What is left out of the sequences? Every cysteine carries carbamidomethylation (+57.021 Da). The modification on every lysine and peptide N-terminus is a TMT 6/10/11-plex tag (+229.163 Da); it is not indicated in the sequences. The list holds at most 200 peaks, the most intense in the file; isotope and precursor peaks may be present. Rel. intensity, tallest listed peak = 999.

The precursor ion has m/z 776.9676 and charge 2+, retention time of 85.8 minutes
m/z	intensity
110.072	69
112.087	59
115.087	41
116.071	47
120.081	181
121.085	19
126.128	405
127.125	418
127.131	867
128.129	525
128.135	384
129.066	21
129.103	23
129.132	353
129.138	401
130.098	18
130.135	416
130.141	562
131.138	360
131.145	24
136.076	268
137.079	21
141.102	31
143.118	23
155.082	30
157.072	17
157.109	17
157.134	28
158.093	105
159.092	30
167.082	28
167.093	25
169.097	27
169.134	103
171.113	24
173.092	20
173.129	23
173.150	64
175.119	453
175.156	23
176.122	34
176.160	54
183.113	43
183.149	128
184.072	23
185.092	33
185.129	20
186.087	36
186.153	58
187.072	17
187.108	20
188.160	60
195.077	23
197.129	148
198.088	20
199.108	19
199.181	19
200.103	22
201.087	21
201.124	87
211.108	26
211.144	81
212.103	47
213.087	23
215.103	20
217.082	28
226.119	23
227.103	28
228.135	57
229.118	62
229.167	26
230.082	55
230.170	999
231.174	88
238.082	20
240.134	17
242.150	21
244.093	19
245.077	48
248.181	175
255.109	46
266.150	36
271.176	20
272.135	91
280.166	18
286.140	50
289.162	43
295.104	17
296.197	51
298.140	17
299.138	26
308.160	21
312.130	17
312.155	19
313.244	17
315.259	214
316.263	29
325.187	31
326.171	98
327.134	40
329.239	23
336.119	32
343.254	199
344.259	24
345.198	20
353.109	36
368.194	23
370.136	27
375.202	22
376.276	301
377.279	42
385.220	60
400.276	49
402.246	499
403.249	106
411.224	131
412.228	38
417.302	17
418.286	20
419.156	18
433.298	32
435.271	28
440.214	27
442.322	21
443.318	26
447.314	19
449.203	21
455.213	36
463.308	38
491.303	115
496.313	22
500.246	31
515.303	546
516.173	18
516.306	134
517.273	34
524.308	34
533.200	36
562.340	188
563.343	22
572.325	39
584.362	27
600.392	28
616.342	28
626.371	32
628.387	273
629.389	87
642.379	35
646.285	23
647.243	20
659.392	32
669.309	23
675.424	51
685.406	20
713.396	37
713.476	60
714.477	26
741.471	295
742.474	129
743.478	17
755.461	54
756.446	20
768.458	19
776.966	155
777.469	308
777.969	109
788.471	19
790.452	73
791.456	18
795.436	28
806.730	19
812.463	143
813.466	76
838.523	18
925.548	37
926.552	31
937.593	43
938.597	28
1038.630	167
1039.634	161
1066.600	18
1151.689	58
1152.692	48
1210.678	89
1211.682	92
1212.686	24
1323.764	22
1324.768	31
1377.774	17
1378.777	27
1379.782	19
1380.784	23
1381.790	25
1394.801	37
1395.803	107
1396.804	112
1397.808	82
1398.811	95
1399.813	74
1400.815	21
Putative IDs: {"IGDLLPVVDLNR": 0.99}
Matched intensity: 64% | Backbone bonds with an ion: 11 of 11 | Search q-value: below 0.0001 | Order not fixed by the main ion series: none
Annotated peaks:
  112.087 imm(R-NH3)
  126.128 reporter
  127.125 reporter
  127.131 reporter
  128.129 reporter
  128.135 reporter
  129.132 reporter
  129.138 reporter
  130.135 reporter
  130.141 reporter
  131.138 reporter
  131.145 reporter
  157.109 y1-H2O
  158.093 y1-NH3
  175.119 y1
  176.122 y1 M+1
  230.170 cleaved tag
  231.174 cleaved tag M+1
  272.135 y2-NH3
  286.140 internal GDL
  289.162 y2
  296.197 internal PVV
  315.259 a1
  316.263 a1 M+1
  343.254 b1
  344.259 b1 M+1
  385.220 y3-NH3
  400.276 b2
  402.246 y3
  403.249 y3 M+1
  411.224 internal PVVD
  412.228 internal PVVD M+1
  500.246 y4-NH3
  515.303 b3
  516.306 b3 M+1
  517.273 y4
  524.308 internal PVVDL
  600.392 a4
  616.342 y5
  628.387 b4
  629.389 b4 M+1
  713.476 a5
  714.477 a5 M+1
  741.471 b5
  742.474 b5 M+1
  743.478 b5 M+2
  768.458 p-NH3 2+
  776.966 p 2+
  795.436 y7-NH3
  812.463 y7
  813.466 y7 M+1
  838.523 b6
  925.548 y8
  926.552 y8 M+1
  937.593 b7
  938.597 b7 M+1
  1038.630 y9
  1039.634 y9 M+1
  1151.689 b9
  1152.692 b9 M+1
  1210.678 y11
  1211.682 y11 M+1
  1212.686 y11 M+2

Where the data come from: The analysed material came from Synechococcus elongatus PCC 7942 = FACHB-805. Proteomic analysis of a Synechococcus elongatus PCC 7942 strain engineered for inducible sucrose secretion, to see how sucrose export changes the proteome. Samples were TMT-labelled and pooled, so the single run holds several conditions mixed together. Sample details: strain: PCC 7942. Protease for the digest: trypsin. What were the spectra measured on? Q Exactive HF.